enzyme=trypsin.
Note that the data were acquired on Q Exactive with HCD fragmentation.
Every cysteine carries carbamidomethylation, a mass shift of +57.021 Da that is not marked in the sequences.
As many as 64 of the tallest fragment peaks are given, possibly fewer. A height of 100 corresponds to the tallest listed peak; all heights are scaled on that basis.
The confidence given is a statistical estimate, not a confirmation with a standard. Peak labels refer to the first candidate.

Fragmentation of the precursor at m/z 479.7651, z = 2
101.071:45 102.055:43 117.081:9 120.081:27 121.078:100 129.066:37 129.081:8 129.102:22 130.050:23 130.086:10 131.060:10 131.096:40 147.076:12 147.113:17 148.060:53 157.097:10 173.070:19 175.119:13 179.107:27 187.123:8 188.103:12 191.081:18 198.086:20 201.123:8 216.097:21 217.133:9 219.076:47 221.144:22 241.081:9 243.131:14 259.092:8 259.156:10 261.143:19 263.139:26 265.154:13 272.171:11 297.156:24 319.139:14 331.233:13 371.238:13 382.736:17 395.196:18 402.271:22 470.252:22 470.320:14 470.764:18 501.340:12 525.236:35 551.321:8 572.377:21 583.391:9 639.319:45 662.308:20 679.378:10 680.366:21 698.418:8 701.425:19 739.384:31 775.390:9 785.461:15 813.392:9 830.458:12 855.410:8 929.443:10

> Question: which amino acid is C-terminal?
Lysine, written K.

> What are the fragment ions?
y1 +K 147.113
y3 +AI 331.233
y4 +A 402.271
y5 +V 501.340
y6 +A 572.377
y7 +E 701.425
y8 +E 830.458
b2 +GA 129.066
y1-H2O 129.102
y1-NH3 130.086
a2 101.071
imm E 102.055

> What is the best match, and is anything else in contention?
GAEEAVAAIK 0.99

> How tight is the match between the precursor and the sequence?
We calculate m/z 479.7638, so the error is +2.6 ppm.

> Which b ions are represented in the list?
b2.